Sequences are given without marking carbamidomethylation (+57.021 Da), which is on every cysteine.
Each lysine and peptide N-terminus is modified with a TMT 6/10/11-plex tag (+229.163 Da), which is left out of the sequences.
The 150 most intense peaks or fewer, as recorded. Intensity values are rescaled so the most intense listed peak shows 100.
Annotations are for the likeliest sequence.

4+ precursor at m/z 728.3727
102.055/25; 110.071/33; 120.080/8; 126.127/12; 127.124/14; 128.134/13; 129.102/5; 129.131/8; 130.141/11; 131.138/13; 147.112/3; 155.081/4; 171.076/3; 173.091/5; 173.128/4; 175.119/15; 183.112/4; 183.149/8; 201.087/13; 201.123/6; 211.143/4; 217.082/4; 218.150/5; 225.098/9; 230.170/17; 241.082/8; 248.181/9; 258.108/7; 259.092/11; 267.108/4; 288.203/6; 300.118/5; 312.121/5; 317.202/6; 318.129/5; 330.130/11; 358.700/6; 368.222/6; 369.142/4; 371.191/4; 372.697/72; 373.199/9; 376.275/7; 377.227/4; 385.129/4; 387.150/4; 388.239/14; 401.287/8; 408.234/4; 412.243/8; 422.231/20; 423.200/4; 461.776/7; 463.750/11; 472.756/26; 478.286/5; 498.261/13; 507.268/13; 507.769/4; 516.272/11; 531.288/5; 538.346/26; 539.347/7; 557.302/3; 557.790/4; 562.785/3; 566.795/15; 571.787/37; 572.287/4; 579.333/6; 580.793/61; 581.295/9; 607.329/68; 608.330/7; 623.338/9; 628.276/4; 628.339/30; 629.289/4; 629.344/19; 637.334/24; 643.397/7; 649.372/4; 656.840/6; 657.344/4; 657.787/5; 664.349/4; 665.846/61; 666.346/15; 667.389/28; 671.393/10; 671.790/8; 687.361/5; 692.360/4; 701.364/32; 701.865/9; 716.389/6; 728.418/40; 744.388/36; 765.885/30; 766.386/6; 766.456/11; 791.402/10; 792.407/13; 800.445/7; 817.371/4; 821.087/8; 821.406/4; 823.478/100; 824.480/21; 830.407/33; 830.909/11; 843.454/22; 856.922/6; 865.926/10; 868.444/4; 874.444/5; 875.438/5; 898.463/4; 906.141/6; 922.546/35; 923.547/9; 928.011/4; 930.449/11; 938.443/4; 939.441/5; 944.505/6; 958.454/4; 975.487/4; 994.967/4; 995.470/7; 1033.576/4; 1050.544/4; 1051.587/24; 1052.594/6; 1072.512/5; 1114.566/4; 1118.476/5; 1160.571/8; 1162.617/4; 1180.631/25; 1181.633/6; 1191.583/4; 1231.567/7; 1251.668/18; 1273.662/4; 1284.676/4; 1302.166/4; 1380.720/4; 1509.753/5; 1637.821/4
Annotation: immonium E 102.055, immonium H 110.071, immonium F 120.080, reporter 126.127, reporter 127.124, reporter 128.134, reporter 129.131, reporter 130.141, reporter 131.138, internal AE-CO 173.091, internal VT-CO 173.128, y1 175.119, internal VT-H2O 183.112, internal AE 201.087, internal VT 201.123, internal SE 217.082, whole tag 230.170, internal EE-H2O 241.082, internal GAE 258.108, internal EE 259.092, internal EH 267.108, y2 288.203, internal TSE-H2O 300.118, internal AEE-H2O 312.121, internal TSE 318.129, internal AEE 330.130, internal EIGA 371.191, b4^2 372.697, b4^2 iso1 373.199, internal GAEE 387.150, y3 401.287, y7^2 412.243, b5^2 422.231, internal GVEH 423.200, y8^2 461.776, b6-H2O^2 463.750, b6^2 472.756, b2 478.286, b7-H2O^2 507.268, b7-H2O^2 iso1 507.769, b7^2 516.272, y4 538.346, y4 iso1 539.347, b8-H2O^2 571.787, b8-H2O^2 iso1 572.287, a3 579.333, b8^2 580.793, b8^2 iso1 581.295, b3 607.329, b3 iso1 608.330, b9^2 637.334, y5-H2O 649.372, b10-H2O^2 656.840, b10-H2O^2 iso1 657.344, b10^2 665.846, b10^2 iso1 666.346, y5 667.389, b11-H2O^2 692.360, b11^2 701.364, b11^2 iso1 701.865, a4 716.389, b4 744.388, b12^2 765.885, b12^2 iso1 766.386, y6 766.456, b13-H2O^2 821.406, y7 823.478, y7 iso1 824.480, b13^2 830.407, b13^2 iso1 830.909, b5 843.454, b14-H2O^2 856.922, b14^2 865.926, y8 922.546, y8 iso1 923.547, b15^2 930.449, b6 944.505, b16^2 994.967, b16^2 iso1 995.470, y9-H2O 1033.576, y9 1051.587, y9 iso1 1052.594, b8 1160.571, y10-H2O 1162.617, y10 1180.631, y10 iso1 1181.633, y11 1251.668, b9 1273.662, y12 1380.720, y13 1509.753, y15 1637.821
Top hit: TFEHVTSEIGAEEAEEVGVEHLLR [confident]
Explained intensity: 77%
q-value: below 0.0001
From protein: MPN domain-containing protein (PSMD7, A0ABI7WB74)
Protein positions: 154-177
Neutral mass: 2909.462 Da
Order not fixed by the main ion series: T1-F2

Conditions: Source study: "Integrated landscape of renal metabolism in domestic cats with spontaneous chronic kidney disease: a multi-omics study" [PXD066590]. The sample is from Felis catus. Sample conditions: material: kidney medulla. Protease: trypsin. The measurements were made on Orbitrap Fusion Lumos.